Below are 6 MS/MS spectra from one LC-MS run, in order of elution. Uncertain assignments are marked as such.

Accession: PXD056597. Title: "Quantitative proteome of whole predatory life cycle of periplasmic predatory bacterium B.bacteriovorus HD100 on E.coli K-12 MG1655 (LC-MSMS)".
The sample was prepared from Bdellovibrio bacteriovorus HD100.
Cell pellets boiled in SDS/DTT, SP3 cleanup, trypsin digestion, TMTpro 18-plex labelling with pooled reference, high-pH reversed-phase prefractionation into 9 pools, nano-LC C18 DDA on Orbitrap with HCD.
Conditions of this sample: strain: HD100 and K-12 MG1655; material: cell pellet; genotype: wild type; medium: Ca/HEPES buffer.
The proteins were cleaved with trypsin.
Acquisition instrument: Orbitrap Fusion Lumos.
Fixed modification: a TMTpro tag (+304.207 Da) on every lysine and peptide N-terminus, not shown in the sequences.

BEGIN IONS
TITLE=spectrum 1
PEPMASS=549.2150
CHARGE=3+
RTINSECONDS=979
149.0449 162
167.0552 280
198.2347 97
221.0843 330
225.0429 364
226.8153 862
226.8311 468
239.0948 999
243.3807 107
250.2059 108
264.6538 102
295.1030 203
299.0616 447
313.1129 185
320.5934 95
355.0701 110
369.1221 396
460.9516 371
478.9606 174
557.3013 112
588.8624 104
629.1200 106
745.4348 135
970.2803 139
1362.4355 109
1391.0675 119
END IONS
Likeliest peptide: not identified
Observed mass: 1644.623 Da

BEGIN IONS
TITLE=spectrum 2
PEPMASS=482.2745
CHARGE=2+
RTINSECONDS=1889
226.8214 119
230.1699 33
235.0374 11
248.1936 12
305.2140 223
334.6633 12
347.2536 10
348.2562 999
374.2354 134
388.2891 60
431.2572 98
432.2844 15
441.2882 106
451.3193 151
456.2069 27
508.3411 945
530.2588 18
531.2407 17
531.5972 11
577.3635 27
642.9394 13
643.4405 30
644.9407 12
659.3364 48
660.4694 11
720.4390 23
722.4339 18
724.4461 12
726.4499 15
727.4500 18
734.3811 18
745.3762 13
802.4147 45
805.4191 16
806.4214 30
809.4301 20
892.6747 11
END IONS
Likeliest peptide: no peptide assigned
Observed mass: 962.534 Da

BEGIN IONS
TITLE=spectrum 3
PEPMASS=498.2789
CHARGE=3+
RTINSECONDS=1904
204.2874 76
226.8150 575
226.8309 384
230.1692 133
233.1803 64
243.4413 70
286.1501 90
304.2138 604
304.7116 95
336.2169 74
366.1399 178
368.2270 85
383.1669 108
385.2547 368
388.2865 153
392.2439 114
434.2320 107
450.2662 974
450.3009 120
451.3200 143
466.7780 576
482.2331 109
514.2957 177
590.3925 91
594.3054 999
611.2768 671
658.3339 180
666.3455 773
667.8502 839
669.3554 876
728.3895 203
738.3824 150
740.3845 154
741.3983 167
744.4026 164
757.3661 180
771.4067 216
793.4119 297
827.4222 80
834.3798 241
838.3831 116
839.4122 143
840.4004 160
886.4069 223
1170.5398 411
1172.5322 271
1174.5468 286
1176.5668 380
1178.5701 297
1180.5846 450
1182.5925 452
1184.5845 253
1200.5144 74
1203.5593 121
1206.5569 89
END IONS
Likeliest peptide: SSDYEKR
Conf.: long shot, 25%
Observed mass: 1491.815 Da
Peak identities:
304.2138 → y2^2
450.2662 → y4^2
392.2439 → b1
594.3054 → b3
757.3661 → b4
886.4069 → b5
590.3925 → y2-NH3

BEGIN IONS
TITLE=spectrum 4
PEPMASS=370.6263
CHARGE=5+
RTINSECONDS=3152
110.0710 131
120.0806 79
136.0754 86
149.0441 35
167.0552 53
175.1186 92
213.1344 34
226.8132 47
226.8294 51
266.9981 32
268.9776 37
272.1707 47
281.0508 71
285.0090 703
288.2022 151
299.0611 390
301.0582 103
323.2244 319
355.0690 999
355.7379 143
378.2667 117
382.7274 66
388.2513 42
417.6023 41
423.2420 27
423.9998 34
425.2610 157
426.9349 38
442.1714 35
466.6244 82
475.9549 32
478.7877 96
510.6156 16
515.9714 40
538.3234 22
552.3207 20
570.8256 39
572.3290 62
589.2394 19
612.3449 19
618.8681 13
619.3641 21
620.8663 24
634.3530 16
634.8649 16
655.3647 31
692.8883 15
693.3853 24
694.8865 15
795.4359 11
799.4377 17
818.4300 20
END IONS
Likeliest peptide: no reliable match
Observed mass: 1848.095 Da

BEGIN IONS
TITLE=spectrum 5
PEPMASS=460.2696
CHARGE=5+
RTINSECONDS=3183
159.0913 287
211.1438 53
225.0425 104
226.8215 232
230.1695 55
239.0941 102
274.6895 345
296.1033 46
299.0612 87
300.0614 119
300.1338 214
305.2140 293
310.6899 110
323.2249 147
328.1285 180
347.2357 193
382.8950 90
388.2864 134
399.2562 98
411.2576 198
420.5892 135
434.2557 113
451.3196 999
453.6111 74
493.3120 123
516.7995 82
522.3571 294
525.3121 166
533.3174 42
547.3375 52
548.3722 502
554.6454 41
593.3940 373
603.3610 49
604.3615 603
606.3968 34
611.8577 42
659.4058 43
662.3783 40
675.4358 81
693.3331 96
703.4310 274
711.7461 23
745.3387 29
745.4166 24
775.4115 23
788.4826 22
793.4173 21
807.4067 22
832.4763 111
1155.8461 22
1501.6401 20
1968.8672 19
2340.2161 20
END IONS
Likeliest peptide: not identified
Observed mass: 2296.312 Da

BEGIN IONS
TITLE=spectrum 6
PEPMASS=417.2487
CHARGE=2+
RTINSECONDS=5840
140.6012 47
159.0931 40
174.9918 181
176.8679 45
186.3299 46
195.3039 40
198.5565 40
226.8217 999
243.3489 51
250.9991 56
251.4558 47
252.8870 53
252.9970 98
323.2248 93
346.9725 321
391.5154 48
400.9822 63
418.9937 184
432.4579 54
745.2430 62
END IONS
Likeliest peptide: unknown
Observed mass: 832.483 Da